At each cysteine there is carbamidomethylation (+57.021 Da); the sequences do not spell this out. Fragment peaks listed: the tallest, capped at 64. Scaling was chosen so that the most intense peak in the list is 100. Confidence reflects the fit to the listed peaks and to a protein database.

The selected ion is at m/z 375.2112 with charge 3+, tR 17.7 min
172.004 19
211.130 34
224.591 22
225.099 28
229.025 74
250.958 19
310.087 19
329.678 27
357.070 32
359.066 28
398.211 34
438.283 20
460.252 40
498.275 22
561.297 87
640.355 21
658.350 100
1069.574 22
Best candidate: KLSHPTTSRP
Confidence: 99%
Modified residues: none
Elemental formula: C48H82N16O15
Theoretical neutral mass: 1122.6146 Da
Mass error: -2.5 ppm
Matched intensity: 52%
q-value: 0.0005
Fragment ions: 225.099 [SH internal] | 329.678 [y6++] | 398.211 [y7++] | 460.252 [y4] | 498.275 [y9++] | 561.297 [y5] | 658.350 [y6]

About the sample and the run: Sample origin: Homo sapiens. Experimental condition: material: frontal cortex; clinical group: Alzheimer's disease. Cleaved with Lys-N. Instrument: Orbitrap Eclipse, HCD.